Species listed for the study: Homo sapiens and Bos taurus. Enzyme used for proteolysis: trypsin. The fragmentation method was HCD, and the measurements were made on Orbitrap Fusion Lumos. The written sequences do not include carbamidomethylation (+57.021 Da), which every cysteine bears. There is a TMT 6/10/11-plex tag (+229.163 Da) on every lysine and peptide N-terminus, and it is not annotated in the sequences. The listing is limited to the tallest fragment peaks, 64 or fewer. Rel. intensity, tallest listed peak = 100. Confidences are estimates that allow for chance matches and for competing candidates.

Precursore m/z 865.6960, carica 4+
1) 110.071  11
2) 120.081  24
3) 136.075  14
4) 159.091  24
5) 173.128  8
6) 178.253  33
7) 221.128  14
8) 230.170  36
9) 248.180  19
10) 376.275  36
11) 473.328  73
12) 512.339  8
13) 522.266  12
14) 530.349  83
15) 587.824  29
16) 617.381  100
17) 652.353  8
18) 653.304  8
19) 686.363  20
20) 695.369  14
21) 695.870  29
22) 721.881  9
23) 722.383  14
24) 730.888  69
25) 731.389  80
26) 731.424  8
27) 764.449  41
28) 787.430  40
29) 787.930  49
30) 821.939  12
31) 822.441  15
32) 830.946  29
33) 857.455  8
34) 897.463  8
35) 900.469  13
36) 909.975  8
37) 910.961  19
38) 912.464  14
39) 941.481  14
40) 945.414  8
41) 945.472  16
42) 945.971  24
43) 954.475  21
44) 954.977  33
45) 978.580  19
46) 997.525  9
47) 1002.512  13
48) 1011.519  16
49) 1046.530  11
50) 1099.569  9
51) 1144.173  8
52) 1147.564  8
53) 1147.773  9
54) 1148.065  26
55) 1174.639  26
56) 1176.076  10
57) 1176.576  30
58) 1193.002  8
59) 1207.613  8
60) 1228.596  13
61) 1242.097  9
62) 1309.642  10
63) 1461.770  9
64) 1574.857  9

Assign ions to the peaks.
[(376.275, "y1+"), (473.328, "y2+"), (530.349, "y3+"), (617.381, "y4+"), (764.449, "y5+"), (978.580, "y7+"), (1174.639, "b8+"), (587.824, "b8++"), (695.369, "b10++"), (730.888, "b11++"), (787.430, "b12++"), (830.946, "b13++"), (910.961, "b14++"), (954.475, "b15++"), (1147.564, "b19++"), (1176.076, "b20++"), (512.339, "y3-H2O+"), (1242.097, "y22-NH3++"), (686.363, "b10-H2O++"), (721.881, "b11-H2O++"), (821.939, "b13-H2O++"), (945.472, "b15-H2O++"), (945.971, "b15-NH3++"), (1002.512, "b16-NH3++"), (120.081, "immonium F"), (136.075, "immonium Y"), (230.170, "cleaved tag"), (722.383, "b11-H2O++ iso1"), (731.389, "b11++ iso1"), (787.930, "b12++ iso1"), (822.441, "b13-H2O++ iso1"), (954.977, "b15++ iso1")]

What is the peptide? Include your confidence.
YRLPSNVDQSALSCSLSADGMLTFSGPK
Confidence: 0.99
Not ruled out: none

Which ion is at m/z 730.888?
m/z 730.888 is due to b11++, that is, the first 11 residues (YRLPSNVDQSA), charge 2+.

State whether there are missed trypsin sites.
Yes, 1; the enzyme did not cut after R2.